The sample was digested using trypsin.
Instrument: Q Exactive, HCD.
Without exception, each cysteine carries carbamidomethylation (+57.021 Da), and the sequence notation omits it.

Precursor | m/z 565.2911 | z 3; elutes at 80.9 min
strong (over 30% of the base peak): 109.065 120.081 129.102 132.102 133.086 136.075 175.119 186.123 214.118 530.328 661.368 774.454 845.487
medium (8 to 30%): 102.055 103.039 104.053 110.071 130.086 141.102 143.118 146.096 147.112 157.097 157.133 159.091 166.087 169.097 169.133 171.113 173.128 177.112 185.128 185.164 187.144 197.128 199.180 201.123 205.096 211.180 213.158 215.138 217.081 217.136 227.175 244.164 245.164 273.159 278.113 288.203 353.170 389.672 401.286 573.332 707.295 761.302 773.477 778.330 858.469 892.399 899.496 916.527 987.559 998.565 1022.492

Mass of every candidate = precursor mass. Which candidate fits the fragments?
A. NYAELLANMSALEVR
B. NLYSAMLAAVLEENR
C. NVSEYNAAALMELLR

C
b and y ion matches: 2 for A, 1 for B and 12 for C.

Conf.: 0.99
Interpreted peaks:
| m/z | ion |
|---|---|
| 175.119 | y1 +R |
| 288.203 | y2 +L |
| 401.286 | y3 +L |
| 530.328 | y4 +E |
| 661.368 | y5 +M |
| 774.454 | y6 +L |
| 845.487 | y7 +A |
| 916.527 | y8 +A |
| 987.559 | y9 +A |
| 214.118 | b2 +NV |
| 707.295 | b6 |
| 778.330 | b7 +A |
| 899.496 | y8-NH3 |
| 761.302 | b7-NH3 |
| 186.123 | a2 |
| 157.133 | internal AL-CO |
| 185.128 | internal AL |
| 199.180 | internal LL-CO |
| 217.081 | internal SE |
| 227.175 | internal LL |
| 278.113 | internal YN |
| 102.055 | immonium E |
| 104.053 | immonium M |
| 136.075 | immonium Y |